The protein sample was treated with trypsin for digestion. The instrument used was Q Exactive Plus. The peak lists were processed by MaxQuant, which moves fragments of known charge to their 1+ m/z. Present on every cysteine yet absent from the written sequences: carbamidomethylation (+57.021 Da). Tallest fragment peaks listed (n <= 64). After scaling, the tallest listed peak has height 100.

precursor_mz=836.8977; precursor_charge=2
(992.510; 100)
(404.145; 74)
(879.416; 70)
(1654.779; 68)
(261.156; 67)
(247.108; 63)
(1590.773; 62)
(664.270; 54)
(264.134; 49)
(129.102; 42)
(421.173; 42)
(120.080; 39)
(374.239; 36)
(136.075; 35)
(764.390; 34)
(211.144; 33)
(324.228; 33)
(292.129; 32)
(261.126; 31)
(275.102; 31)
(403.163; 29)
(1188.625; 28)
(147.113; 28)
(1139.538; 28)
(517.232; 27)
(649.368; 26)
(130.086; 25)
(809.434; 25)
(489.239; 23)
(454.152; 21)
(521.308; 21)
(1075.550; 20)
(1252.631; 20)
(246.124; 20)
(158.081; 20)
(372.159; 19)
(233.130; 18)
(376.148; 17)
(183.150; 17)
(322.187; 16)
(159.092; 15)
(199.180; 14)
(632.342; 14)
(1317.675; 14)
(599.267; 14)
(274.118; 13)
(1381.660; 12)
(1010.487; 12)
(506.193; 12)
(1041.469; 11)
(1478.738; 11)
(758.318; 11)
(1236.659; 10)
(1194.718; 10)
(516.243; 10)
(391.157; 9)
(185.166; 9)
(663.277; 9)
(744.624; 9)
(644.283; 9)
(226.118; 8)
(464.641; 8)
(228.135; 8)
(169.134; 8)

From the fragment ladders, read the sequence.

Precursor neutral mass is 1671.781 Da (m/z 836.8977, charge state 2+).

The y-ion series, read from the C-terminus, with a start of 19.018 (water plus a proton):
y1 147.113: +128.095 = K
y2 261.156: +114.043 = N
y3 374.239: +113.083 = L/I
y4 521.308: +147.069 = F
y5 649.368: +128.060 = Q
y6 764.390: +115.022 = D
y7 879.416: +115.026 = D
y8 992.510: +113.094 = L/I
y9 1139.538: +147.028 = M(+15.99)
y10 1252.631: +113.093 = L/I
y11 1381.660: +129.029 = E
Between the last y ion and the whole peptide (MH+): 291.13 = a gap (could be Q + Y, in either order)

We read the b series from the N-terminus, starting from a proton (1.007):
b2 292.129: +291.122 = a gap (could be Q + Y, in either order)
b3 421.173: +129.044 = E

So far the sequence reads (291.122 Da)ELM[Oxidation]LDDQFLNK, with masses in place of the unread parts. Read L as L or I.

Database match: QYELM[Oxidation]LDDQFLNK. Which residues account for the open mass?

291.122: QY, 291.122 by calculation
Calculated mass 1671.781 Da; observed 1671.781 Da.

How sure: high, 99%
Matched peaks:
120.08 immonium F
129.10 y1-H2O
130.09 y1-NH3
136.08 immonium Y
147.11 y1
228.14 int(LN)
233.13 int(LM[Oxidation]-CO)
261.13 int(LM[Oxidation])
261.16 y2
264.13 a2
274.12 b2-H2O
275.10 b2-NH3
292.13 b2
374.24 y3
403.16 b3-H2O
404.15 b3-NH3
421.17 b3
489.24 int(LM[Oxidation]LD)
516.24 b4-H2O
517.23 b4-NH3
521.31 y4
632.34 y5-NH3
649.37 y5
663.28 b5-H2O
664.27 b5-NH3
764.39 y6
879.42 y7
992.51 y8
1139.54 y9
1188.63 y10-CH4SO
1252.63 y10
1317.68 y11-CH4SO
1381.66 y11